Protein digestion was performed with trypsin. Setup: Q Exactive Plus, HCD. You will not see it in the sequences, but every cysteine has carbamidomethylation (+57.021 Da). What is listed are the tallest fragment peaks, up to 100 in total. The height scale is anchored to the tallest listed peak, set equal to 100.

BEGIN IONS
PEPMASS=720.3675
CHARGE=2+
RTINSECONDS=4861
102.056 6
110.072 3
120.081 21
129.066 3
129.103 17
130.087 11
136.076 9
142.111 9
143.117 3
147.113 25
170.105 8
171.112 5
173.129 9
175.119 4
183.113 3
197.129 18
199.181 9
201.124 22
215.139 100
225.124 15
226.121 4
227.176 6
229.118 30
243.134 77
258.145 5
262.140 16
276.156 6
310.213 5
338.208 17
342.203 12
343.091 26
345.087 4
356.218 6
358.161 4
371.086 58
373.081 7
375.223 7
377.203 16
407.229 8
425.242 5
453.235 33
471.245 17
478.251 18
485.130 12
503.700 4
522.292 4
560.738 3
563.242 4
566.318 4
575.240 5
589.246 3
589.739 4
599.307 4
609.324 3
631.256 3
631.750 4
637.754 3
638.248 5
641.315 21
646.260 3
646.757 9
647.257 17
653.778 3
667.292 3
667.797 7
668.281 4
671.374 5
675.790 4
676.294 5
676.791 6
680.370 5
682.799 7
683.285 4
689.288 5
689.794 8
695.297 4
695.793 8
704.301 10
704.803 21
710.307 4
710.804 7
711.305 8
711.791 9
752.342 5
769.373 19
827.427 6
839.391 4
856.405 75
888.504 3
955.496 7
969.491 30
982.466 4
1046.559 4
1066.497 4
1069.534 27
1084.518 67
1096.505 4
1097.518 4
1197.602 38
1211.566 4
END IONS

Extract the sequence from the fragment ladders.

The 2+ precursor ion, m/z 720.3675, has neutral mass 1438.720 Da.

y ions read from the C-terminal end; the starting point is water plus a proton (19.018):
y1 147.113: +128.095 = K
y2 276.156: +129.043 = E
y3 377.203: +101.047 = T
y4 478.251: +101.048 = T
y5 641.315: +163.064 = Y
y6 769.373: +128.058 = Q
y7 856.405: +87.032 = S
y8 969.491: +113.086 = L/I
y9 1084.518: +115.027 = D
y10 1197.602: +113.084 = L/I
Delta mass, final y ion to intact peptide (MH+): 242.13 = possibly E + L/I, or K + N (order not shown)

b-ion ladder, read starting at the N-terminus, from a single proton (1.007):
b2 243.134: +242.127 = possibly E + L/I, or K + N (order not shown)
b3 356.218: +113.084 = L/I
b4 471.245: +115.027 = D

That gives <gap 242.127>LDLSQYTTEK; these steps do not settle the rest. Mass does not tell L from I, so L stands for either.

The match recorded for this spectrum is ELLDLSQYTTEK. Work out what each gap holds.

EL weighs 242.127, for the gap of 242.127.
The whole peptide comes to 1438.719 Da, against 1438.720 measured.

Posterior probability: 99%
Annotation: 147.113 = y1; 276.156 = y2; 377.203 = y3; 478.251 = y4; 641.315 = y5; 769.373 = y6; 856.405 = y7; 969.491 = y8; 1084.518 = y9; 1197.602 = y10; 599.307 = y10²⁺; 243.134 = b2; 356.218 = b3; 471.245 = b4; 129.103 = y1-H2O; 130.087 = y1-NH3; 258.145 = y2-H2O; 752.342 = y6-NH3; 1066.497 = y9-H2O; 225.124 = b2-H2O; 338.208 = b3-H2O; 453.235 = b4-H2O; 566.318 = b5-H2O; 102.056 = a1; 215.139 = a2; 173.129 = int(LS-CO); 183.113 = int(LS-H2O); 199.181 = int(LL-CO); 201.124 = int(LS); 227.176 = int(LL); 229.118 = int(LD); 342.203 = int(LLD); 136.076 = Imm-Y